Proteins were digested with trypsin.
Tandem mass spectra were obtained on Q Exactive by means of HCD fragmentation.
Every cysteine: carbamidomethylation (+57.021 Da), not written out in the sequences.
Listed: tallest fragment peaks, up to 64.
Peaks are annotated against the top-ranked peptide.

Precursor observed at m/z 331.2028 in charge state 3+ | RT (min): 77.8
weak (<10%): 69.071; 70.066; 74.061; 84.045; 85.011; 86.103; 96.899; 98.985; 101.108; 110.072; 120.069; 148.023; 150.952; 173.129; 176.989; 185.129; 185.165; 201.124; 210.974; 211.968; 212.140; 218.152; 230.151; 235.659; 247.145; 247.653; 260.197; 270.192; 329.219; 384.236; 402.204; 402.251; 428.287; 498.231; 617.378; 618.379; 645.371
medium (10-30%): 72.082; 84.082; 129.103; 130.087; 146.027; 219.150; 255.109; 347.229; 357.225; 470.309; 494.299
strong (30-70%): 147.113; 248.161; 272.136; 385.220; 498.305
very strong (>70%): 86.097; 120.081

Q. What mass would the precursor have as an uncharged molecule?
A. With 1.00728 as the proton mass, (m/z − 1.00728) × 3 = 990.587 Da.

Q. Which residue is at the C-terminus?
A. Lysine, i.e. K.

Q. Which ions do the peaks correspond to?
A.
y1 +K 147.113
y1^2 74.061
y2 +T 248.161
y3 +V 347.229
y4 +F 494.299
y4^2 247.653
b2 +DR 272.136
b3 +I 385.220
b4 +I 498.305
b5 +F 645.371
y1-H2O 129.103
y1-NH3 130.087
y2-H2O 230.151
y3-H2O 329.219
b2-NH3 255.109
a3 357.225
a4 470.309
a5 617.378
int. VT-CO 173.129
int. VT 201.124
int. FV-CO 219.150
int. FV 247.145
int. RI 270.192
Imm-V 72.082
Imm-K-NH3 84.082
Imm-L/I 86.097
Imm-K 101.108
Imm-F 120.081

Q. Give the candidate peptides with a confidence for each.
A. DRIIFVTK, almost certain

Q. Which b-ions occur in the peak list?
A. b2, b3, b4 and b5.

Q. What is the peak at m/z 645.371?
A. You are looking at b5 at m/z 645.371, which corresponds to the first 5 residues (DRIIF), charge 1+.